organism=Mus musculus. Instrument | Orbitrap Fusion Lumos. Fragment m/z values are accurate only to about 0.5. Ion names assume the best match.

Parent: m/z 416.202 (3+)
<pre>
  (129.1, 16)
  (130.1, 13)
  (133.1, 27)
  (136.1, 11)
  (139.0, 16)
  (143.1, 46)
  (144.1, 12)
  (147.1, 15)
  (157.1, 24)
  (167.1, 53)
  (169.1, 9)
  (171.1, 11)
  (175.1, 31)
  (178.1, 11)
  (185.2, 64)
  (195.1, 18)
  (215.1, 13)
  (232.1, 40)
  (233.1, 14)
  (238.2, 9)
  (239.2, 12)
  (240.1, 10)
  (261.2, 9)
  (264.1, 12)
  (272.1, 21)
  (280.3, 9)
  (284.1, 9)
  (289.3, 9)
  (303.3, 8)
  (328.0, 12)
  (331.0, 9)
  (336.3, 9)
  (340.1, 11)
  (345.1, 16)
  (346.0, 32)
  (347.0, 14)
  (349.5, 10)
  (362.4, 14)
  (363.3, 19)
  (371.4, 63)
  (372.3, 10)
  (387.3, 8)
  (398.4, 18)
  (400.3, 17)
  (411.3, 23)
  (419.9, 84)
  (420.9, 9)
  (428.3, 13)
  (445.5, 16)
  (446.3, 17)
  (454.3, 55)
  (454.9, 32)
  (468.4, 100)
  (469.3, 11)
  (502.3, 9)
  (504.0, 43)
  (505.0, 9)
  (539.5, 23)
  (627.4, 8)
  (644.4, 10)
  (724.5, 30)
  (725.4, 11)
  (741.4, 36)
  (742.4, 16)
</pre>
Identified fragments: 175.1 is y1 +R | 272.1 is y2 +P | 428.3 is y3 +R | 644.4 is y5 +SE | 741.4 is y6 +P | 371.4 is y6++ | 419.9 is y7++ +P | 143.1 is b2 +AA | 346.0 is b7++ | 157.1 is y1-H2O | 454.3 is y8-H3PO4++ | 742.4 is y6 isotope
Best match: AAVS[+79.9663]PPSERPR (confidence 0.98)
Theoretical neutral mass: 1245.5867 Da; Intensity explained: 31%; Cleavages seen: 8 of 10; From protein: Phosphatidylinositol 4,5-bisphosphate 5-phosphatase A (Inpp5j, P59644); Taxon: Mus musculus; Precursor neutral mass: 1245.584 Da